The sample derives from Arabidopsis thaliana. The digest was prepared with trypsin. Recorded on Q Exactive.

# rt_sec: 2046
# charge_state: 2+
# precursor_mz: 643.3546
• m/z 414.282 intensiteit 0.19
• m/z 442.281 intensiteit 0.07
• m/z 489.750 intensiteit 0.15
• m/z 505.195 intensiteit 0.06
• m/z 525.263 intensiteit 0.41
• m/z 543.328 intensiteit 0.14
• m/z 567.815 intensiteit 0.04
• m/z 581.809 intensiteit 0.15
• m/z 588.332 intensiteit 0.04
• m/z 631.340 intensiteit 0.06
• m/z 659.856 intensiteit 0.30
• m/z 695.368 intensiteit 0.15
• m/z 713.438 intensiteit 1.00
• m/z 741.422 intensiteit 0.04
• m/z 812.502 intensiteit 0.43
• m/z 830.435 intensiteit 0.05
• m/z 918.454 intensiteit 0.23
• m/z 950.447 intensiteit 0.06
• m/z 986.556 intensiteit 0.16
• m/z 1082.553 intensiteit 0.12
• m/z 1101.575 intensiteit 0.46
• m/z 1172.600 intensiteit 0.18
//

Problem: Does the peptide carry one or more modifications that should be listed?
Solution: Yes, this peptide carries propionamide on C4.

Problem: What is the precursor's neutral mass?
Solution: Mass (neutral) 1284.695 Da, computed as (m/z − 1.00728) × 2.

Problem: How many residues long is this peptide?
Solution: Residue count: 12.

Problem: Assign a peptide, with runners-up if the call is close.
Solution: LADC[+71.0371]VGLTLGPR (confidence 90%)

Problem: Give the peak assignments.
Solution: 442.281 y4 | 543.328 y5 | 713.438 y7 | 812.502 y8 | 986.556 y9 | 1101.575 y10 | 1172.600 y11

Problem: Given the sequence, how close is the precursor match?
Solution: The deviation from the calculated m/z of 643.3503 is +6.7 ppm.

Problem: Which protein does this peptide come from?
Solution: Chaperonin 60 subunit alpha 1, chloroplastic (CPN60A1, P21238), residues 68 to 79 (not unique: other genes encoding it, 1).

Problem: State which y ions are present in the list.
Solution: y4, y5, y7, y8, y9, y10 and y11.

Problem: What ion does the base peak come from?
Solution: m/z 713.438, ion y7, the last 7 residues (GLTLGPR), charge 1+.